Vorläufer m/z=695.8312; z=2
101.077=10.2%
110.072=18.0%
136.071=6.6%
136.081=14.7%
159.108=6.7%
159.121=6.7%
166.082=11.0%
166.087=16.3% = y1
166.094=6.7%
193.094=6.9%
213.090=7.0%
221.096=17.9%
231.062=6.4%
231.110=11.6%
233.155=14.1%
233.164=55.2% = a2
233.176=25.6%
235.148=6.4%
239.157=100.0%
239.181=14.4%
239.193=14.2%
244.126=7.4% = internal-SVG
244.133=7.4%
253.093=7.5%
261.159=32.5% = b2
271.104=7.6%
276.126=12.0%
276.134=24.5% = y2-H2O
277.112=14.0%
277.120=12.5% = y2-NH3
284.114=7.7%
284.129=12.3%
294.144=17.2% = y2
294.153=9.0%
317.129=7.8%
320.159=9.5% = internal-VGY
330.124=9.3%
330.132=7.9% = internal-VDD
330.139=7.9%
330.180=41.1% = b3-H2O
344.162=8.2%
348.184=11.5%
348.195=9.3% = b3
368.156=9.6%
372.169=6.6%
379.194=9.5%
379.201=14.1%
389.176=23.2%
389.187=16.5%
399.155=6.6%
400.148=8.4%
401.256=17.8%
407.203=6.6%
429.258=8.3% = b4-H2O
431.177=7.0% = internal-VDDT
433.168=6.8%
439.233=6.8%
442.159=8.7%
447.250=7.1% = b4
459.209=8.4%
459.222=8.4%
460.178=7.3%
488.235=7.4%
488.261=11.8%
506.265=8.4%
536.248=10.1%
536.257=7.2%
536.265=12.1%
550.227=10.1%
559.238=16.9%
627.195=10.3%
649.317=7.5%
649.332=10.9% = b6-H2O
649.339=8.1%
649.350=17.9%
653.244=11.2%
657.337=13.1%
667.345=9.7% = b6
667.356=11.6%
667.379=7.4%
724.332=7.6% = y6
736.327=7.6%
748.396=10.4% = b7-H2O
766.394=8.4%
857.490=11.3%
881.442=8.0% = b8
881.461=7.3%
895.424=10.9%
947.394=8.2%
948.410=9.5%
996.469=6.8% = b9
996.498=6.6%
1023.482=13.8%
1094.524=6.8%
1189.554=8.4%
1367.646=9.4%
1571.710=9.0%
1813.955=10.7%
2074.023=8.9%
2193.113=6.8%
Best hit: FISVGYVDDTQF (confidence 0.99)
Mods: none
Elemental formula: C65H91N13O21
Calculated mass: 1389.6452 Da
Precursor error: +1.9 ppm
Explained intensity: 25%
Backbone bonds with an ion: 8 of 11
Precursor neutral mass: 1389.648 Da
Order not fixed by the main ion series: F1-I2, G5-Y6, V7-D8

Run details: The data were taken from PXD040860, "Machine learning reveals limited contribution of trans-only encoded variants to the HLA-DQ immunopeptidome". Organism of origin: Homo sapiens. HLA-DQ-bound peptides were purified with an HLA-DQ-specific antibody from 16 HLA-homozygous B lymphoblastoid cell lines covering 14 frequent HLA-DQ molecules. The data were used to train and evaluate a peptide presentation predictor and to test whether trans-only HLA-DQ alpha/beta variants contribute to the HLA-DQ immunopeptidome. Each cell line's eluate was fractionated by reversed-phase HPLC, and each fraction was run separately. Recorded for this sample: run type: fraction series; strain: IHW09004; material: HLA-homozygous B lymphoblastoid cells; medium: RPMI with 15% fetal bovine serum and sodium pyruvate; extract: HLA-DQ-bound peptides (SPVL3 antibody affinity eluate); fraction: RP-HPLC fraction 24. The peptides were not produced by a protease digestion step. Measured on TripleTOF 5600.